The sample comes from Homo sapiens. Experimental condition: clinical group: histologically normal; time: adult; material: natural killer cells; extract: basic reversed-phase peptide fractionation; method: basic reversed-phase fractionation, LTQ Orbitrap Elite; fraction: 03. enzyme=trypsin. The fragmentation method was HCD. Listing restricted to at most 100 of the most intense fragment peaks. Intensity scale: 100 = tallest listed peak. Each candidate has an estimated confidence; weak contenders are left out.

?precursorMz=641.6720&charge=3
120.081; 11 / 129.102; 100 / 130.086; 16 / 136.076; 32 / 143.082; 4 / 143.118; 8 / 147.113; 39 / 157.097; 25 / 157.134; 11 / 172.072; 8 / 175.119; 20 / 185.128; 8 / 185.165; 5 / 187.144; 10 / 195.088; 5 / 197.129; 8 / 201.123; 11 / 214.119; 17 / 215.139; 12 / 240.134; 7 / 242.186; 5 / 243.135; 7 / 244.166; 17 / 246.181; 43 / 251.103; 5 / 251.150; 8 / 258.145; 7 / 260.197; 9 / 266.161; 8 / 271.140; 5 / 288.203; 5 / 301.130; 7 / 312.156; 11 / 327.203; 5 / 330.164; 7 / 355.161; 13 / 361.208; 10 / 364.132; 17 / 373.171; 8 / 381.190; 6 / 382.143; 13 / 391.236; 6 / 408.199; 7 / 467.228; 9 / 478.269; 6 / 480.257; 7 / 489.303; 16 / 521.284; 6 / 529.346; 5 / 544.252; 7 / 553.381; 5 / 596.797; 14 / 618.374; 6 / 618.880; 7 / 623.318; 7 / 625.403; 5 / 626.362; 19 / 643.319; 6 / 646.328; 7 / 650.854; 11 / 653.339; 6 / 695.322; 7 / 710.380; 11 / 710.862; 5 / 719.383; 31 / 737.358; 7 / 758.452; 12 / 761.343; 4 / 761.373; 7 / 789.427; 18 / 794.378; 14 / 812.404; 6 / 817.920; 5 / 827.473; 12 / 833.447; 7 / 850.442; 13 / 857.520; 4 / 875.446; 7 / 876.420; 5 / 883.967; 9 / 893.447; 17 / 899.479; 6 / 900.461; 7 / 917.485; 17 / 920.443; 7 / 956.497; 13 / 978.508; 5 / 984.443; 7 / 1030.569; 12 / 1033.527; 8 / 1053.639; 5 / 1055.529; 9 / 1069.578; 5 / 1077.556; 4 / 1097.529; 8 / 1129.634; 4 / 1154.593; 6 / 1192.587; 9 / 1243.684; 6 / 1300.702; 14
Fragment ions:
129.102 a1
246.181 y2
147.113 y1
136.076 Y immonium
719.383 y12++
157.097 b1
626.362 y5
789.427 y6
214.119 int NV
893.447 b8
917.485 y7
130.086 y1-NH3
489.303 y4
794.378 b7
1300.702 y11
355.161 b3-H2O
1030.569 y8
650.854 y11++
710.380 y12-H2O++
312.156 int TDI-H2O
361.208 y3
883.967 y15++
467.228 int TDIH
266.161 int HK
172.072 int GN
251.150 int IH
373.171 b3
480.257 int HKDV
544.252 int YHKD
900.461 y7-NH3
258.145 b2
623.318 b5
240.134 b2-H2O
330.164 int TDI
408.199 int HGNV
301.130 int YH
1243.684 y10
381.190 int HKD
899.479 y7-H2O
195.088 int HG
876.420 b8-NH3
271.140 int GNV
327.203 int NVL
1129.634 y9
Peptide call: (+43.01)-LTDIHGNVLQYHKDVK, confident
Mods: carbamylation on the N-terminus | Cleavages seen: 15 of 15 | Protein match: 3'(2'),5'-bisphosphate nucleotidase 1 (BPNT1, O95861) | Position in protein: 262-277 | Taxon: Homo sapiens